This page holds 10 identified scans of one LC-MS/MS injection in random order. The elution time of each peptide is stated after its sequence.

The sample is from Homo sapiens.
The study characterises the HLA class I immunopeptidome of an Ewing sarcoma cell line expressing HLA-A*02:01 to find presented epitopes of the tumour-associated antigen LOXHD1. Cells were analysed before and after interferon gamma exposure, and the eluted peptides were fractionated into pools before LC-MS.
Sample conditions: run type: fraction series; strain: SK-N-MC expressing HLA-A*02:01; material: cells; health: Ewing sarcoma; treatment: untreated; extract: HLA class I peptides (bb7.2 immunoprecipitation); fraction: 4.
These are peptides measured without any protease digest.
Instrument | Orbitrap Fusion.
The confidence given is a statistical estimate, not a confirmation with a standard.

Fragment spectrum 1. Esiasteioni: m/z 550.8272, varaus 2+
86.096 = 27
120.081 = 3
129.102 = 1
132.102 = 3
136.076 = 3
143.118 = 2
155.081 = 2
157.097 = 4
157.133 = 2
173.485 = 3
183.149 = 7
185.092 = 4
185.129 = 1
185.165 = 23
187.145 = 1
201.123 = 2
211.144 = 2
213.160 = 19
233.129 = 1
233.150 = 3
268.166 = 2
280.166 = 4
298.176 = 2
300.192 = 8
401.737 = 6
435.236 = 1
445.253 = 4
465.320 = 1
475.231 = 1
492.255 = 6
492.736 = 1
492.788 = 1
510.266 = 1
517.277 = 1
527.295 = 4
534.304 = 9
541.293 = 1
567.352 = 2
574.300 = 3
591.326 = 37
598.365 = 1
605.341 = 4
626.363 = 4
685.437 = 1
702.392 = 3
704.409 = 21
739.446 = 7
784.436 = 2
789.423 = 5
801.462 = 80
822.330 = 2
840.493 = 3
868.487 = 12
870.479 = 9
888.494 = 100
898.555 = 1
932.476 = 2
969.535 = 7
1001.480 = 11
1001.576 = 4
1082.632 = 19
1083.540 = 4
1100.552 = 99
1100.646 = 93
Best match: VLSPLGPYRV - almost certain
Interpreted peaks: 86.096 imm. L/I, 136.076 imm. Y, 155.081 internal GP, 157.097 internal SP-CO, 183.149 internal PL-CO, 185.092 internal SP, 185.165 a2, 201.123 internal LS, 211.144 internal PL, 213.160 b2, 268.166 internal PLG, 280.166 internal LSP-H2O, 298.176 internal LSP, 300.192 b3, 517.277 y4-NH3, 534.304 y4, 567.352 b6, 574.300 y5-NH3, 591.326 y5, 704.409 y6, 784.436 y7-NH3, 801.462 y7, 870.479 y8-H2O, 888.494 y8, 1001.576 y9, 1100.646 parent
Probable second peptide in the scan: RLQEVIETL, 2+, precursor 550.82. Ions: 132.102 y1, 233.150 y2, 527.295 b4, 626.363 b5, 739.446 b6, 868.487 b7, 969.535 b8
Recorded at 69.9 min

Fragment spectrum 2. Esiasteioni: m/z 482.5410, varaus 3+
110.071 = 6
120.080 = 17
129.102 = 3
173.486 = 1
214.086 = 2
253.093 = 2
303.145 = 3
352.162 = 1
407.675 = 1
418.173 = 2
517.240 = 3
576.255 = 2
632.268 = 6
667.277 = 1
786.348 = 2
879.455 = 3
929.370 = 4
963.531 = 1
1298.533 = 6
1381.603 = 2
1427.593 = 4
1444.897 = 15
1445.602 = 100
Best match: FM(+15.99)KEDFDVDHF - almost certain
Interpreted peaks: 110.071 imm. H, 120.080 imm. F, 303.145 y2, 352.162 internal VDH, 407.675 b6²⁺, 418.173 y3, 517.240 y4, 576.255 y9²⁺, 632.268 y5, 667.277 b5, 929.370 b7, 1298.533 y10, 1445.602 parent
Recorded at 59.9 min

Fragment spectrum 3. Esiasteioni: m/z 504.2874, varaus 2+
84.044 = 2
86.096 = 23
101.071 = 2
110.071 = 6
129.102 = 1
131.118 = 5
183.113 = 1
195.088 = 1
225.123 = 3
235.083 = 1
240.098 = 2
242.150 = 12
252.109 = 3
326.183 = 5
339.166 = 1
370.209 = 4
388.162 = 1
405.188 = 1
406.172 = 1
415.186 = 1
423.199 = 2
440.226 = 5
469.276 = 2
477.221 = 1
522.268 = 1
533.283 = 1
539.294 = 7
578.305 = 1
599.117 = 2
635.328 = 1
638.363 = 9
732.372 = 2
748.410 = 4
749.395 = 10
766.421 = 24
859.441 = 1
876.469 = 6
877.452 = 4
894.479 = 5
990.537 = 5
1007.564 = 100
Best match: IQQVVNHGL - almost certain
Interpreted peaks: 84.044 imm. Q-NH3, 86.096 imm. L/I, 101.071 imm. Q, 110.071 imm. H, 195.088 internal HG, 225.123 b2-NH3, 242.150 b2, 252.109 internal NH, 326.183 y3, 370.209 b3, 423.199 y4-NH3, 440.226 y4, 469.276 b4, 522.268 y5-NH3, 539.294 y5, 638.363 y6, 749.395 y7-NH3, 766.421 y7, 859.441 b8-NH3, 876.469 b8, 877.452 y8-NH3, 894.479 y8, 1007.564 parent
Recorded at 37.8 min

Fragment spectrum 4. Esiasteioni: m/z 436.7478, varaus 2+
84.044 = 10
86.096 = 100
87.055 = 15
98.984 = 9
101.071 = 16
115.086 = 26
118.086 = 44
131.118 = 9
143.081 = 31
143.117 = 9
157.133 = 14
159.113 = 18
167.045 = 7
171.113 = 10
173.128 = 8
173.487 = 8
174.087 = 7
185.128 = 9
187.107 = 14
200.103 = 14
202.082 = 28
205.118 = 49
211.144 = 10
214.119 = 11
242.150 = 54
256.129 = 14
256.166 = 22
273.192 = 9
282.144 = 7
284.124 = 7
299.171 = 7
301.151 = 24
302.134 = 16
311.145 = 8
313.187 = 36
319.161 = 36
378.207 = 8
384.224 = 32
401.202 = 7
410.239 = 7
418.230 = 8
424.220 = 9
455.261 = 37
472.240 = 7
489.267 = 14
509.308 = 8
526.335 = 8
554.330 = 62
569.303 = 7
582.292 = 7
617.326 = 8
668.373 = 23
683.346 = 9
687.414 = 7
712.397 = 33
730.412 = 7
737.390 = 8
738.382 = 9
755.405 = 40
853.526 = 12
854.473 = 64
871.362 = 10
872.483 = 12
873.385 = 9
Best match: AALQAVNSV - almost certain
Interpreted peaks: 84.044 imm. Q-NH3, 86.096 imm. L/I, 87.055 imm. N, 101.071 imm. Q, 115.086 a2, 118.086 y1, 143.081 b2, 143.117 internal AV-CO, 157.133 internal AL-CO, 171.113 internal AV, 174.087 internal NS-CO, 185.128 internal AL, 187.107 y2-H2O, 200.103 internal QA, 202.082 internal NS, 205.118 y2, 214.119 internal VN, 242.150 internal LQ, 256.166 b3, 299.171 internal QAV, 301.151 y3-H2O, 302.134 y3-NH3, 313.187 internal ALQ, 319.161 y3, 384.224 b4, 401.202 y4-NH3, 418.230 y4, 455.261 b5, 472.240 y5-NH3, 489.267 y5, 526.335 a6, 554.330 b6, 617.326 y6, 668.373 b7, 712.397 y7-H2O, 730.412 y7, 737.390 b8-H2O, 738.382 b8-NH3, 755.405 b8, 872.483 parent
Recorded at 51.1 min

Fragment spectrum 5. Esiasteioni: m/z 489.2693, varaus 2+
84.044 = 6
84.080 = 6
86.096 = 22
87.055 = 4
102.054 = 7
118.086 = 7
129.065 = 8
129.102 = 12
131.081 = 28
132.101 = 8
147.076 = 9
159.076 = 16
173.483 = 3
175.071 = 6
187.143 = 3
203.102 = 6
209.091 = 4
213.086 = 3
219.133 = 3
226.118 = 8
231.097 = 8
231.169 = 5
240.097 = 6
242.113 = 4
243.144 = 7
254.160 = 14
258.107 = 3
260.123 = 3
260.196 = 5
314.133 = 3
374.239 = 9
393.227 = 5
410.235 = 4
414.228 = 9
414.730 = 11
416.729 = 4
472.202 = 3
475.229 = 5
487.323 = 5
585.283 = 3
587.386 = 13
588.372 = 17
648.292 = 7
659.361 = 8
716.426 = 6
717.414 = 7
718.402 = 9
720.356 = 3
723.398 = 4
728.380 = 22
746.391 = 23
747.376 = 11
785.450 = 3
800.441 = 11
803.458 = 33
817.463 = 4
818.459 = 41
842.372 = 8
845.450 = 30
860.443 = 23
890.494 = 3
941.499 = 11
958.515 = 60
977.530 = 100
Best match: SSSETRVLV - almost certain
Interpreted peaks: 84.044 imm. E-H2O, 86.096 imm. L/I, 102.054 imm. E, 118.086 y1, 147.076 a2, 175.071 b2, 231.169 y2, 393.227 y7-H2O²⁺, 587.386 y5, 648.292 b6, 716.426 y6, 785.450 y7-H2O, 803.458 y7, 860.443 b8, 890.494 y8
Recorded at 37.3 min

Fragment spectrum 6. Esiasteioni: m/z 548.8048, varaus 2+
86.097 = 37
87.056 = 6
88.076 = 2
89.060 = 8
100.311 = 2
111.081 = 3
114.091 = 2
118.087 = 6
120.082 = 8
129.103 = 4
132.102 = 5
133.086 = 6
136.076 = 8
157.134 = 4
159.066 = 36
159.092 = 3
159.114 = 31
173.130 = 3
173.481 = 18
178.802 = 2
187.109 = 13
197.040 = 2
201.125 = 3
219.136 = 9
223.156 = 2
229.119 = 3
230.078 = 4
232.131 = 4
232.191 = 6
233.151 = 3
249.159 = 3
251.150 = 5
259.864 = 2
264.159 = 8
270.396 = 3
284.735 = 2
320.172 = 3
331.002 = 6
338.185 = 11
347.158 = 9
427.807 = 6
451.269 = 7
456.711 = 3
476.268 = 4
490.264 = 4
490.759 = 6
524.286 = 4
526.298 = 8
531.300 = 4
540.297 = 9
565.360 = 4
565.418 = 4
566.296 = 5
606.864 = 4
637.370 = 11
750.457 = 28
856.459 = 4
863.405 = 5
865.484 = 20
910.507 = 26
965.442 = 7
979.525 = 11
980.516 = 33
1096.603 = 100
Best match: SVISHLIDNV - almost certain
Interpreted peaks: 86.097 imm. L/I, 87.056 imm. N, 118.087 y1, 159.114 a2, 187.109 b2, 232.131 y2, 320.172 internal ISH-H2O, 338.185 internal ISH, 347.158 y3, 451.269 internal ISHL, 490.264 b9²⁺, 524.286 b5, 540.297 parent-NH3²⁺, 637.370 b6, 750.457 b7, 865.484 b8, 910.507 y8, 979.525 b9, 1096.603 parent
Recorded at 80.3 min

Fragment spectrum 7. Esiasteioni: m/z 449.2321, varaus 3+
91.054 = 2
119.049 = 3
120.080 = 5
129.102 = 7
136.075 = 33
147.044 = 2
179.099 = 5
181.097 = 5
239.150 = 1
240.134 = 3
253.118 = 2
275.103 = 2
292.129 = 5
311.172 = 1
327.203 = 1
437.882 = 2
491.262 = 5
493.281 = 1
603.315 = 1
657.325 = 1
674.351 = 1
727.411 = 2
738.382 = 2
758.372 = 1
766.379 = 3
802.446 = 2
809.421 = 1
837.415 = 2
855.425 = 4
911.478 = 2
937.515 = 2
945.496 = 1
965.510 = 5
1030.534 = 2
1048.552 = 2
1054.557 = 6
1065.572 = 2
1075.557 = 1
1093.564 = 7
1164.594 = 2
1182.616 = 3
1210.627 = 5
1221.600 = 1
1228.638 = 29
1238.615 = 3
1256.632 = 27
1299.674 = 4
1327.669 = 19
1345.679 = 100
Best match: YQKAPTKEFYA - almost certain
Interpreted peaks: 120.080 imm. F, 136.075 imm. Y, 253.118 y2, 275.103 b2-NH3, 292.129 b2, 327.203 internal PTK, 491.262 b4, 603.315 internal PTKEF, 657.325 y5, 758.372 y6, 766.379 internal PTKEFY, 837.415 y7-H2O, 855.425 y7, 1054.557 y9, 1065.572 a9, 1075.557 b9-H2O, 1093.564 b9, 1182.616 y10, 1228.638 a10, 1238.615 b10-H2O, 1256.632 b10, 1345.679 parent
Recorded at 33.8 min

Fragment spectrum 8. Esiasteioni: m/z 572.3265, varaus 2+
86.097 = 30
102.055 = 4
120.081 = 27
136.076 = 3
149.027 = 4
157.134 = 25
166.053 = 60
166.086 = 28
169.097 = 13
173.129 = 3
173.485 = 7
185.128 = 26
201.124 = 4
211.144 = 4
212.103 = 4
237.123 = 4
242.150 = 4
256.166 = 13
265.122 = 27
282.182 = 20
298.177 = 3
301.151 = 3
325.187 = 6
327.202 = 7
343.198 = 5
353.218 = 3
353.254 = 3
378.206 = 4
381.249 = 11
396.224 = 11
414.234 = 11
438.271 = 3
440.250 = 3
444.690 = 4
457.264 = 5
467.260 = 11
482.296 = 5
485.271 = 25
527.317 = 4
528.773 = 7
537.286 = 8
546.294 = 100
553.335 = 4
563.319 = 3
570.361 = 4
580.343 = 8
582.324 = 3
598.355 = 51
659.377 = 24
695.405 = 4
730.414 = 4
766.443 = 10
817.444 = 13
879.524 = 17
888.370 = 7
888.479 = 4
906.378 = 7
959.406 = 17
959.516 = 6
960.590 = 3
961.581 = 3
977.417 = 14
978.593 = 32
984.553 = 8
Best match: ALAASALPALVM(+15.99) - almost certain
Interpreted peaks: 86.097 imm. L/I, 102.055 y1-CH4SO, 157.134 a2, 166.053 y1, 169.097 internal PA, 185.128 b2, 201.124 y2-CH4SO, 211.144 internal LP, 256.166 b3, 265.122 y2, 282.182 internal ALP, 301.151 internal AASA, 327.202 b4, 343.198 internal LAAS, 353.218 internal ALPA, 378.206 y3, 381.249 internal PALV, 396.224 b5-H2O, 414.234 b5, 467.260 b6-H2O, 482.296 y5-CH4SO, 485.271 b6, 546.294 y5, 563.319 parent-H2O²⁺, 570.361 a7, 580.343 b7-H2O, 598.355 b7, 659.377 y6, 695.405 b8, 730.414 y7, 766.443 b9, 817.444 y8, 879.524 b10, 888.479 y9, 959.516 y10, 960.590 b11-H2O, 978.593 b11
Recorded at 87.4 min

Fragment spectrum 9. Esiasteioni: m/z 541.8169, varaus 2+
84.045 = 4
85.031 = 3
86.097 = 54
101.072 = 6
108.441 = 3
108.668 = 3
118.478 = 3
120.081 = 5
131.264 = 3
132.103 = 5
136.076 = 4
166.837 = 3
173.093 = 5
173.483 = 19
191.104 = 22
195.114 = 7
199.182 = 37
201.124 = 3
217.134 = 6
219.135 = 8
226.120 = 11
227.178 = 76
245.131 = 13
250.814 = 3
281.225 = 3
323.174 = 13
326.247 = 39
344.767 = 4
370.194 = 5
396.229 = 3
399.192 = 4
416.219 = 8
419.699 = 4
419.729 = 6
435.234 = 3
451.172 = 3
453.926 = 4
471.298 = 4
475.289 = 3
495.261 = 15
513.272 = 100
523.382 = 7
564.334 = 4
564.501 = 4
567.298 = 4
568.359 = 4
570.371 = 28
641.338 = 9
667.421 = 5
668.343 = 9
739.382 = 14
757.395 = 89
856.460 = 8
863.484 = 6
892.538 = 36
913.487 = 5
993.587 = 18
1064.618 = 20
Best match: ILVPFPPQTA - almost certain
Interpreted peaks: 84.045 imm. Q-NH3, 86.097 imm. L/I, 101.072 imm. Q, 120.081 imm. F, 173.093 y2-H2O, 191.104 y2, 195.114 internal PP, 199.182 a2, 217.134 internal PF-CO, 226.120 internal PQ, 227.178 b2, 245.131 internal PF, 323.174 internal PPQ, 326.247 b3, 399.192 y4-NH3, 416.219 y4, 495.261 y5-H2O, 513.272 y5, 567.298 internal PFPPQ, 570.371 b5, 667.421 b6, 668.343 internal PFPPQT, 739.382 y7-H2O, 757.395 y7, 856.460 y8, 892.538 b8, 993.587 b9
Recorded at 90.0 min

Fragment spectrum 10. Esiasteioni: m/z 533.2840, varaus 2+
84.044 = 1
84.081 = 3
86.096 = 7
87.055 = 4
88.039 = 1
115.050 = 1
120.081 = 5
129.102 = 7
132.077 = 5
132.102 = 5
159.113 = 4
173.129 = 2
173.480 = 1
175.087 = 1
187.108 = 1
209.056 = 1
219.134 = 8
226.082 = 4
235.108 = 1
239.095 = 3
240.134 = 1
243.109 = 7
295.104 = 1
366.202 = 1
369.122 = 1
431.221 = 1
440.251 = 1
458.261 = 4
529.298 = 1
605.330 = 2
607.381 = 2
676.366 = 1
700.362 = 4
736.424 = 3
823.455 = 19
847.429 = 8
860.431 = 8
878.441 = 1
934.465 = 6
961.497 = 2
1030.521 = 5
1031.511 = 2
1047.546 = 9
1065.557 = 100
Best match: NQSEKIFSL - almost certain
Interpreted peaks: 84.044 imm. E-H2O, 84.081 imm. K-NH3, 86.096 imm. L/I, 87.055 a1, 120.081 imm. F, 132.102 y1, 219.134 y2, 226.082 b2-NH3, 243.109 b2, 366.202 y3, 458.261 internal SEKI, 607.381 y5, 700.362 b6, 736.424 y6, 823.455 y7, 847.429 b7, 934.465 b8, 1065.557 parent
Recorded at 63.2 min